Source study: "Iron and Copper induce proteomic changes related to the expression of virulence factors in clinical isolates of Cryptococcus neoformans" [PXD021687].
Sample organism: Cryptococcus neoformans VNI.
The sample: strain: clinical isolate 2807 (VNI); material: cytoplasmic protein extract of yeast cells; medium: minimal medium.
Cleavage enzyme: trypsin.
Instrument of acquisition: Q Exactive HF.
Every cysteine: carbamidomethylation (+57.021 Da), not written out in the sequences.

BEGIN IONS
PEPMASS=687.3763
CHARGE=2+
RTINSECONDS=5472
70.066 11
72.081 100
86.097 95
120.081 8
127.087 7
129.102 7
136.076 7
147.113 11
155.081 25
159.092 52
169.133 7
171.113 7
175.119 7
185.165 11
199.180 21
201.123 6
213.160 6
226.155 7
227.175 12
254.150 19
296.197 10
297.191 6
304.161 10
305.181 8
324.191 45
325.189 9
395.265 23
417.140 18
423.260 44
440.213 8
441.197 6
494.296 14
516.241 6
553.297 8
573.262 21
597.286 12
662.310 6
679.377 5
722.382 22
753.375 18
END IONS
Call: GPVADIVPSLYSR (prob. 0.99)
Modified residues: none
Elemental formula: C62H100N16O19
Error: +2.2 ppm
Explained intensity: 50%
Bonds covered: 7 of 12
Protein: Peptide hydrolase (CNAG_04502, J9VUX5)
Position in protein: 706-718
Organism: Cryptococcus neoformans
Residues the ladder does not order: G1-P2, P8-S12
Identified fragments: {"y1": 175.119, "y6": 722.382, "b2": 155.081, "b3": 254.150, "b4": 325.189, "b5": 440.213, "b6": 553.297, "a2": 127.087, "a3": 226.155, "a4": 297.191, "internal-VA": 171.113, "internal-IV-CO": 185.165, "internal-SL": 201.123, "internal-IV": 213.160, "immonium P": 70.066, "immonium V": 72.081, "immonium L/I": 86.097, "immonium Y": 136.076}